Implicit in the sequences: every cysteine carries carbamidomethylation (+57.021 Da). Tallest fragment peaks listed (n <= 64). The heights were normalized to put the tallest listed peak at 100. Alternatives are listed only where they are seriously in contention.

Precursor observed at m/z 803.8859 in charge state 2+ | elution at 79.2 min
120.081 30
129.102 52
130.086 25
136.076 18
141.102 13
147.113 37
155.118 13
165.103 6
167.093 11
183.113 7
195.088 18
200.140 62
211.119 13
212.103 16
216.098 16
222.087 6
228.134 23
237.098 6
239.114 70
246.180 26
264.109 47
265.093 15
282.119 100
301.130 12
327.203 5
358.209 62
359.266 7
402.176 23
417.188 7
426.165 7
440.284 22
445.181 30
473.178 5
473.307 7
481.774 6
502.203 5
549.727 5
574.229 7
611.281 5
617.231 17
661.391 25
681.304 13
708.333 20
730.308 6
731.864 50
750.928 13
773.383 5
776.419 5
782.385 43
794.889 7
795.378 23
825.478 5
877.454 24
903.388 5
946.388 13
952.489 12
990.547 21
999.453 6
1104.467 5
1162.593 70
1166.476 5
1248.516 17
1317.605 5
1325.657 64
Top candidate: [+43.0058]-THYGDLTDSTNLVK (0.85)
PTMs: carbamylation on the N-terminus | Cleavages seen: 12 of 13 | Protein: GDP-mannose 4,6-dehydratase (NEMVEDRAFT_v1g248392, A7T0R9) | Position in protein: 68-81 | Organism: Nematostella vectensis | Observed mass: 1605.757 Da | Order not fixed by the main ion series: S9-T10
Ions assigned: 129.102 is y1-H2O | 130.086 is y1-NH3 | 136.076 is Y immonium | 147.113 is y1 | 200.140 is int NL-CO | 216.098 is int TN | 228.134 is int NL | 246.180 is y2 | 264.109 is b2-H2O | 282.119 is b2 | 301.130 is int HY | 327.203 is int NLV | 359.266 is y3 | 417.188 is a3 | 445.181 is b3 | 473.178 is int HYGD | 473.307 is y4 | 502.203 is b4 | 617.231 is b5 | 661.391 is y6 | 681.304 is b12++ | 730.308 is b6 | 731.864 is y13++ | 776.419 is y7 | 794.889 is p-H2O++ | 795.378 is p-NH3++ | 877.454 is y8 | 946.388 is b8 | 990.547 is y9 | 1162.593 is y11 | 1248.516 is b11 | 1325.657 is y12

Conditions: The sample derives from Nematostella vectensis. The digestion used trypsin. Which instrument and fragmentation? Q Exactive and HCD.